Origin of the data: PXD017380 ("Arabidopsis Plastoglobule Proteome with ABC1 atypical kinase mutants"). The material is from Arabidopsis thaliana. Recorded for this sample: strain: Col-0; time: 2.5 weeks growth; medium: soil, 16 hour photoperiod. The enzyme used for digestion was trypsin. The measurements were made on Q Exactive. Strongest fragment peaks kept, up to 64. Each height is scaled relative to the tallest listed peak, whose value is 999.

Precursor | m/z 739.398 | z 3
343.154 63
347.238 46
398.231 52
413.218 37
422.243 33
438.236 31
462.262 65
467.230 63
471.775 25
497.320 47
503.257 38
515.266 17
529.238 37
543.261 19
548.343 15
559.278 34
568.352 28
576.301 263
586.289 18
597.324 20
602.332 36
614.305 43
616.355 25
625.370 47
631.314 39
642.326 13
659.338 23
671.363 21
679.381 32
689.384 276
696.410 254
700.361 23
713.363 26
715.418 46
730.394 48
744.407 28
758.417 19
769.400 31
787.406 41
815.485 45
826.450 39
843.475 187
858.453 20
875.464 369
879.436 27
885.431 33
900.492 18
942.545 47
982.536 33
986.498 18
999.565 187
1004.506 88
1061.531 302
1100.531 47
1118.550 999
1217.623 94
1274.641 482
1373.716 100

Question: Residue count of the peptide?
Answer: Residues: 21.

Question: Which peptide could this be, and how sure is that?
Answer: LVQGVQAFVGVGGEWLNDLSK
Reliability: confident, 99%

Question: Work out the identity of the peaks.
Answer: 413.22: internal QGVQ | 438.24: y7++ | 462.26: y4 | 543.26: internal EWLN | 559.28: y5-NH3 | 576.30: y5 | 625.37: b6 | 679.38: b7-NH3 | 689.38: y6 | 696.41: b7 | 787.41: y15-H2O++ | 815.49: a8 | 826.45: b8-NH3 | 843.48: b8 | 875.46: y7 | 942.55: b9 | 982.54: b10-NH3 | 986.50: y8-H2O | 999.57: b10 | 1004.51: y8 | 1061.53: y9 | 1100.53: y10-H2O | 1118.55: y10 | 1217.62: y11 | 1274.64: y12 | 1373.72: y13

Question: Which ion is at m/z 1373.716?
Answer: m/z 1373.716 is y13: the last 13 residues (VGVGGEWLNDLSK), charge 1+.

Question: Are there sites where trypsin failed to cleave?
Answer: None.

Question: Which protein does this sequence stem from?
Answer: Uncharacterized aarF domain-containing protein kinase At5g05200, chloroplastic (At5g05200, Q9ASX5), residues 87 to 107 (shared; other genes: 2).